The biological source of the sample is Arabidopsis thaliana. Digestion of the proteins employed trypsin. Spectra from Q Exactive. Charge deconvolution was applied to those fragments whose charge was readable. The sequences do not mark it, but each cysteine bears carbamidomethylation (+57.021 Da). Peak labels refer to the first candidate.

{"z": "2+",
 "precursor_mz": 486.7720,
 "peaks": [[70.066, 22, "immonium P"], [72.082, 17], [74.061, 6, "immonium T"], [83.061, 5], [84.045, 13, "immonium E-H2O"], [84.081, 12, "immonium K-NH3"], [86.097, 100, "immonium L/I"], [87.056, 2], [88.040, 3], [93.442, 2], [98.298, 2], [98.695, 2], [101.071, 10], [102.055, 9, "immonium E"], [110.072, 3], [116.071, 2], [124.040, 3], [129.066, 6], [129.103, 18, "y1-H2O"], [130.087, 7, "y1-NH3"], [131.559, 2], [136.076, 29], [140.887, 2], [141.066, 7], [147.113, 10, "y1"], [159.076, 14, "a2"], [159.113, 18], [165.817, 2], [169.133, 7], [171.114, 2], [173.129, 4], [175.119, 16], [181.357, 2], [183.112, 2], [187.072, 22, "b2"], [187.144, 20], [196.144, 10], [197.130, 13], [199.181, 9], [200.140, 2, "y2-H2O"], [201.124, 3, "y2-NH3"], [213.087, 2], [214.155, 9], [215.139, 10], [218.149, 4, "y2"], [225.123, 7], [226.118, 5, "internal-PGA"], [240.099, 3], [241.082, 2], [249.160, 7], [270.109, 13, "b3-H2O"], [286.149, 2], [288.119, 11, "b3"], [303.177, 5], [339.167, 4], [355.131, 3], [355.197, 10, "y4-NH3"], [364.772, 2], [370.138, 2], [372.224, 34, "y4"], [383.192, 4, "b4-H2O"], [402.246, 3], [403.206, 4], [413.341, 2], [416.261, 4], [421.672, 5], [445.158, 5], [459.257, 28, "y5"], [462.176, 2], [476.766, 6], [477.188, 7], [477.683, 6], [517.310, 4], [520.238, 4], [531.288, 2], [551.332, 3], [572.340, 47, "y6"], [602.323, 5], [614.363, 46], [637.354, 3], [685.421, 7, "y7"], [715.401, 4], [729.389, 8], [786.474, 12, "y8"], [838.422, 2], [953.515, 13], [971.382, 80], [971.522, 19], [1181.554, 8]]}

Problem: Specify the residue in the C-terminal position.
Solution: Residue: lysine (K).

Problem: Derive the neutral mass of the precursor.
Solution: 971.529 Da, the result of (m/z minus 1.00728) times 2.

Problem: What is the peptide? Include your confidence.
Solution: {"GETIISPGAK": "99%"}

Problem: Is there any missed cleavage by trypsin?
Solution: None.